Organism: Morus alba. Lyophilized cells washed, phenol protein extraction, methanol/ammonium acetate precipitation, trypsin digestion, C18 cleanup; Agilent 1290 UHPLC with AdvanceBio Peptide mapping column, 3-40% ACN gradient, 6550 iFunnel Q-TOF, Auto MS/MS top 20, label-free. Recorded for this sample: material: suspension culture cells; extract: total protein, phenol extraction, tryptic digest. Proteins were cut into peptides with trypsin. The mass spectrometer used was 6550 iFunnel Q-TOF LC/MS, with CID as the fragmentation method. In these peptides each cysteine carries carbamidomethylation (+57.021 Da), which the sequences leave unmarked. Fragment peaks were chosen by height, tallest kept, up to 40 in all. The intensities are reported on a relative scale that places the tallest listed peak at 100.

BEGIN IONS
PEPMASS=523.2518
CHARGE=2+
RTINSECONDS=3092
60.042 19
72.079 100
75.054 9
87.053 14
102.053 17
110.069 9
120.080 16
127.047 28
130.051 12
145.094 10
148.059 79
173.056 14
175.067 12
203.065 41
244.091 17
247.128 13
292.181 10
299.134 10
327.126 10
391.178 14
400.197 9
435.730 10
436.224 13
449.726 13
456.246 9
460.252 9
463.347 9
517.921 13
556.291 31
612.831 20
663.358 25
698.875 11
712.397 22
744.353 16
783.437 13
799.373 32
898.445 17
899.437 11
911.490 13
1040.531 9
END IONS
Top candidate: SDVFHVNVE
How sure: highly likely, 90%
Close rivals: nothing close
Mods: none
Calculated mass: 1044.4876 Da
Error: +1.4 ppm
Explained intensity: 47%
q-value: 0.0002
Precursor neutral mass: 1044.489 Da
Peaks accounted for:
148.059 → y1
247.128 → y2
203.065 → b2
799.373 → b7
400.197 → b7++
898.445 → b8
449.726 → b8++
130.051 → y1-H2O
391.178 → b7-H2O++
72.079 → Imm-V
110.069 → Imm-H
120.080 → Imm-F
Probably co-isolated: GDATLAEGAAESLHVK (3+, m/z 523.60): b2 173.056, b3 244.091, y6 712.397, y7 783.437, y9 911.490, y10 1040.531